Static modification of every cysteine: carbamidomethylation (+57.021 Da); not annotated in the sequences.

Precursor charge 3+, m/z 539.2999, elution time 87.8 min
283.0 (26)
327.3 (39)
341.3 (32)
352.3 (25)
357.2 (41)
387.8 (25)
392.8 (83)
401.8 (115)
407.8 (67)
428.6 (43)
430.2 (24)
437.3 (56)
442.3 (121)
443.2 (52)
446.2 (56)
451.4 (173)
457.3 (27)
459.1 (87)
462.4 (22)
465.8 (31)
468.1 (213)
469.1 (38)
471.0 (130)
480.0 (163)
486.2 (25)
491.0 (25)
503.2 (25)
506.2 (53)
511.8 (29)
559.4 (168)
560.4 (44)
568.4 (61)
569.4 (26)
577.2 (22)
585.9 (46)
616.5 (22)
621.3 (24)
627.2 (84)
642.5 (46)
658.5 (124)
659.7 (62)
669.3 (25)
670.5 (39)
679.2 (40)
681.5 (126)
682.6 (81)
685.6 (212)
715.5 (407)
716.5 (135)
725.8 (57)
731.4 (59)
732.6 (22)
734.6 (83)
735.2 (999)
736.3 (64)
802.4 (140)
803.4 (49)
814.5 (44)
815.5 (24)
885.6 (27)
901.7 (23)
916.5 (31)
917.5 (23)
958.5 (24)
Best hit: DMRQTVAVGVIKAVE
Est. probability: 99%
PTMs: none; Elemental formula: C69H122N20O22S; Precursor mass error: +1.0 ppm; Termini: one end was not made by the enzyme; Residues whose order the peaks leave open: D1-V6, K12-V14
Peak labels:
283.0 (26) n/a
327.3 (39) n/a
341.3 (32) n/a
352.3 (25) n/a
357.2 (41) n/a
387.8 (25) n/a
392.8 (83) b7-H2O^2+
401.8 (115) b7^2+
407.8 (67) y8^2+
428.6 (43) n/a
430.2 (24) n/a
437.3 (56) n/a
442.3 (121) b8-H2O^2+
443.2 (52) n/a
446.2 (56) y4
451.4 (173) b8^2+
457.3 (27) n/a
459.1 (87) n/a
462.4 (22) n/a
465.8 (31) n/a
468.1 (213) n/a
469.1 (38) n/a
471.0 (130) b9-H2O^2+
480.0 (163) b9^2+
486.2 (25) n/a
491.0 (25) n/a
503.2 (25) n/a
506.2 (53) n/a
511.8 (29) n/a
559.4 (168) y5
560.4 (44) y5 isotope
568.4 (61) n/a
569.4 (26) n/a
577.2 (22) n/a
585.9 (46) b11^2+
616.5 (22) n/a
621.3 (24) n/a
627.2 (84) n/a
642.5 (46) n/a
658.5 (124) y6
659.7 (62) n/a
669.3 (25) n/a
670.5 (39) n/a
679.2 (40) n/a
681.5 (126) n/a
682.6 (81) n/a
685.6 (212) y13^2+ or b13^2+
715.5 (407) y7
716.5 (135) y7 isotope
725.8 (57) n/a
731.4 (59) b6
732.6 (22) b6 isotope
734.6 (83) n/a
735.2 (999) b14^2+
736.3 (64) n/a
802.4 (140) b7
803.4 (49) b7 isotope
814.5 (44) y8
815.5 (24) y8 isotope
885.6 (27) y9
901.7 (23) n/a
916.5 (31) n/a
917.5 (23) n/a
958.5 (24) b9

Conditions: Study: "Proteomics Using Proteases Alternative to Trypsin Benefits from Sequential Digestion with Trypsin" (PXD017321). The sample is from Schizosaccharomyces pombe OY26. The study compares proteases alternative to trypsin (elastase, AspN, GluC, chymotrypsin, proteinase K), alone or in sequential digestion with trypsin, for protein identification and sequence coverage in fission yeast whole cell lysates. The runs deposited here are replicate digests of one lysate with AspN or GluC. Experimental condition: strain: oy26; material: whole cell lysate; extract: in-gel digest with GluC. Protease: Glu-C. Which instrument and fragmentation? LTQ Orbitrap Elite and CID. Fragment m/z values are accurate only to about 0.5.